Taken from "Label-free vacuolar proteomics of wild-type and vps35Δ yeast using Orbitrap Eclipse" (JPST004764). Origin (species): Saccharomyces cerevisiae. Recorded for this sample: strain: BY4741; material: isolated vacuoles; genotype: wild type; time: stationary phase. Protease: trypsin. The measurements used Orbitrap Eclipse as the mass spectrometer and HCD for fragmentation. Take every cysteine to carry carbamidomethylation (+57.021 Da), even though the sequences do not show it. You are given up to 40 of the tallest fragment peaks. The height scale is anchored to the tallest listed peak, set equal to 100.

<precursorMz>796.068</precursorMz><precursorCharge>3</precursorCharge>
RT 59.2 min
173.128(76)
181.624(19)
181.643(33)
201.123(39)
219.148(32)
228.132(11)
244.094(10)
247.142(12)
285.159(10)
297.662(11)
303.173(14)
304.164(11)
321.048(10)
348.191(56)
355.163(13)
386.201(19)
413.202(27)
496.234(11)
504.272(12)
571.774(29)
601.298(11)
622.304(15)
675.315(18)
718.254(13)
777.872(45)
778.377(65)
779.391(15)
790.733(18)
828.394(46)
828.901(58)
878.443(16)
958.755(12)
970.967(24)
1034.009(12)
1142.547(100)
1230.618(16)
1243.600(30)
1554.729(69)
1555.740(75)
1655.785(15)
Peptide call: SIFVGNITPDVTPEQIEDHFK
Confidence: fairly confident, 90%
Modifications: none | Theoretical neutral mass: 2385.1852 Da | Intensity explained: 78% | Bond coverage: 8 of 20 | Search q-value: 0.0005 | Protein: RNA-binding protein SGN1 (SGN1, P40561) | Taxon: Saccharomyces cerevisiae | Precursor neutral mass: 2385.182 Da | Residues whose order the peaks leave open: S1-I2, V4-G5, N6-I7, P9-V11, P13-I16, E17-K21
Identified fragments:
a2 173.13
b2 201.12
int. FV-CO 219.15
int. NI 228.13
int. FV 247.14
int. FVG 304.16
b3 348.19
int. PEQ 355.16
int. GNIT 386.20
int. TPDV 413.20
b5 504.27
y9++ 571.77
b6-NH3 601.30
y10++ 622.30
y5 675.32
y13++ 777.87
y13++ M+1 778.38
y14++ 828.39
y14++ M+1 828.90
y9 1142.55
y10 1243.60
y13 1554.73
y13 M+1 1555.74
y14 1655.79